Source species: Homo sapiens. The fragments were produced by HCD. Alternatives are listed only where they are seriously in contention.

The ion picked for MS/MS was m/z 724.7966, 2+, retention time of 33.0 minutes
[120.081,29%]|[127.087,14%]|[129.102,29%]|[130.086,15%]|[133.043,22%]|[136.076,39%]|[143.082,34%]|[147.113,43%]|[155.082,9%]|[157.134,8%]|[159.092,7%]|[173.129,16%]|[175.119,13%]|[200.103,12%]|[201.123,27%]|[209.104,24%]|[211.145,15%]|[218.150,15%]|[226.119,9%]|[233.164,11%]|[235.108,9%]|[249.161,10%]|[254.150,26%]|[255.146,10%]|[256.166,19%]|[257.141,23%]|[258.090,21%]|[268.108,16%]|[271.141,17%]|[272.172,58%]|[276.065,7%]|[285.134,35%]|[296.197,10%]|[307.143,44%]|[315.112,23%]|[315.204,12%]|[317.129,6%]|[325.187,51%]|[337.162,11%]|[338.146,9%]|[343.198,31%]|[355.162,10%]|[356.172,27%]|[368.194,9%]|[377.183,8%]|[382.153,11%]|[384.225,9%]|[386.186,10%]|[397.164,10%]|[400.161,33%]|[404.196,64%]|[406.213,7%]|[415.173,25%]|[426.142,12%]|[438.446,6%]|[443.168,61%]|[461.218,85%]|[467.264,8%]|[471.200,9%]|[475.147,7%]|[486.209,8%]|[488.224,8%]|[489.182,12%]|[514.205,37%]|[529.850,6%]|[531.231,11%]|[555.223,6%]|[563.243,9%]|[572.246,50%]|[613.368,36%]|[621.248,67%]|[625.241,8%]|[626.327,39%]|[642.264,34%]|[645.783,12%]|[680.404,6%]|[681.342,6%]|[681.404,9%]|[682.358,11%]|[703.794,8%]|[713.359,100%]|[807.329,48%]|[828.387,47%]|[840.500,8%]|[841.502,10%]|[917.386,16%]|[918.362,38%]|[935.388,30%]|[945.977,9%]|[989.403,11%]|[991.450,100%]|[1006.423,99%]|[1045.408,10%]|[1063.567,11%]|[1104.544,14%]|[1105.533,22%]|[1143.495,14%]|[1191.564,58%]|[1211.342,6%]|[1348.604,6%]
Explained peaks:
- imm. F, 120.081
- y1-18, 129.102
- y1-17, 130.086
- imm. C(cam), 133.043
- y1, 147.113
- imm. W, 159.092
- y2, 307.143
- internal C[+57.0215]GP, 315.112
- internal HAQ, 337.162
- internal FHA, 356.172
- y3-18, 386.186
- y3, 404.196
- a3, 415.173
- b3, 443.168
- y4, 461.218
- internal C[+57.0215]GPC[+57.0215], 475.147
- a4, 486.209
- b4, 514.205
- y9^2, 572.246
- y5, 621.248
- b5-17, 625.241
- b5, 642.264
- y10^2, 645.783
- y6, 807.329
- y7-17, 918.362
- y7, 935.388
- y8-17, 989.403
- y8, 1006.423
Interpretation: [+43.0058]-DFHAQWC[+57.0215]GPC[+57.0215]K (near certain, 99%)
Mods: carbamylation on the N-terminus, carbamidomethylation on C7 and carbamidomethylation on C10; Formula: C62H85N19O18S2; Calculated monoisotopic mass: 1447.5761 Da; Cleavages seen: 10 of 10; Protein match: Thioredoxin, mitochondrial (TXN2, Q99757); Residues: 84-94; Protein's organism: Homo sapiens